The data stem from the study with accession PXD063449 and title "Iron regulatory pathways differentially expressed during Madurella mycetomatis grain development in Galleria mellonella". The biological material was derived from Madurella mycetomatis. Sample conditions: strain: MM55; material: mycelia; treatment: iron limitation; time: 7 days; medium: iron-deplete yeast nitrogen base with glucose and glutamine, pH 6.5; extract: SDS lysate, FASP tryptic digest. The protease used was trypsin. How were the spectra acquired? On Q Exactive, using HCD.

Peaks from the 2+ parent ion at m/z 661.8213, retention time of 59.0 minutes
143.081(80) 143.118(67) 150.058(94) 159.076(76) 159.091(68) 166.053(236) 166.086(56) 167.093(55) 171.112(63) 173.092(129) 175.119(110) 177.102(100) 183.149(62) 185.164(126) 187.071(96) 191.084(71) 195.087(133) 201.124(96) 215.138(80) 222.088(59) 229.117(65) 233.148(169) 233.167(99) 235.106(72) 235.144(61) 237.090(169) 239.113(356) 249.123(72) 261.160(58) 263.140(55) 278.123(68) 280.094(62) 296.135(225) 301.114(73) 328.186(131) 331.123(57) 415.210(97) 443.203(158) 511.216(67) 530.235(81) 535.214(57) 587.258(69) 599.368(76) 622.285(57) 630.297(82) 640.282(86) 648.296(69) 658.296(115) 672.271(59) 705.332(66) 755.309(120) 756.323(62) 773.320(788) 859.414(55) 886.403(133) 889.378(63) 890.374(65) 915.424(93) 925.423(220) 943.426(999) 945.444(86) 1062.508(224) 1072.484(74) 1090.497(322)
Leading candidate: THGFSGADLGFIT (prob. 0.99)
Molecular formula: C60H87N15O19
Theoretical neutral mass: 1321.6303 Da
Source protein: Cell division control protein 48 (MMYC01_207717, A0A175VYV0)
Location: 700-712
Measured neutral mass: 1321.628 Da
Specificity: one end was not made by the enzyme
Order not shown by the fragments: T1-H2, I12-T13
Matched peaks: 143.118 int LG-CO | 159.076 int AD-CO | 167.093 int HG-CO | 171.112 int LG | 187.071 int AD | 195.087 int HG | 201.124 int DL-CO | 215.138 y2-H2O | 229.117 int DL | 233.148 y2 | 235.106 int FS | 239.113 b2 | 261.160 int FI | 278.123 b3-H2O | 296.135 b3 | 331.123 int SGAD | 415.210 a4 | 443.203 b4 | 530.235 b5 | 587.258 b6 | 630.297 a7 | 640.282 b7-H2O | 658.296 b7 | 755.309 b8-H2O | 773.320 b8 | 886.403 b9 | 925.423 b10-H2O | 943.426 b10 | 1072.484 b11-H2O | 1090.497 b11